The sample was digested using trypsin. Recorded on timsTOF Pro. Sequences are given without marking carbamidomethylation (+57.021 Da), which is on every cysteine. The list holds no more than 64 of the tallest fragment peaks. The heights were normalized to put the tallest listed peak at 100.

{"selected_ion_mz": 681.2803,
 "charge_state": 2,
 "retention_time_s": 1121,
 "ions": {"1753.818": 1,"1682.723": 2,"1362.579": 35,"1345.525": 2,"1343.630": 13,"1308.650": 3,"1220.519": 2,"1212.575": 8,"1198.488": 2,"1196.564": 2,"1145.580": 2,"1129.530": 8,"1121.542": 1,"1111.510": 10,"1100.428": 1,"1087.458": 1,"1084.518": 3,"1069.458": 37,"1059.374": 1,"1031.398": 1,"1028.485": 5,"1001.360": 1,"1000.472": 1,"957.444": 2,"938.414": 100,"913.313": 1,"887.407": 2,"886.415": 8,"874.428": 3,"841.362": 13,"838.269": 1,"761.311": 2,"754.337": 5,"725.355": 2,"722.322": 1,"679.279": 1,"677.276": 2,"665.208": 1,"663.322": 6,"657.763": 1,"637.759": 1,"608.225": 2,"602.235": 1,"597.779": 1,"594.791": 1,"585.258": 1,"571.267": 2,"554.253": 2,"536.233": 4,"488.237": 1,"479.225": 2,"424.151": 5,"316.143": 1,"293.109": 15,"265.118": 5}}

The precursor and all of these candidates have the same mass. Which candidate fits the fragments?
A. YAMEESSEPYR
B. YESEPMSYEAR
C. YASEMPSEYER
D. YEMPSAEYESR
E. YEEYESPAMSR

Option D, YEMPSAEYESR.

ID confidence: 99%
Explained peaks: 554.253 -> y4 | 754.337 -> y6 | 841.362 -> y7 | 938.414 -> y8 | 1069.458 -> y9 | 1198.488 -> y10 | 293.109 -> b2 | 424.151 -> b3 | 608.225 -> b5 | 679.279 -> b6 | 1100.428 -> b9 | 536.233 -> y4-H2O | 265.118 -> a2 | 677.276 -> internal-PSAEYE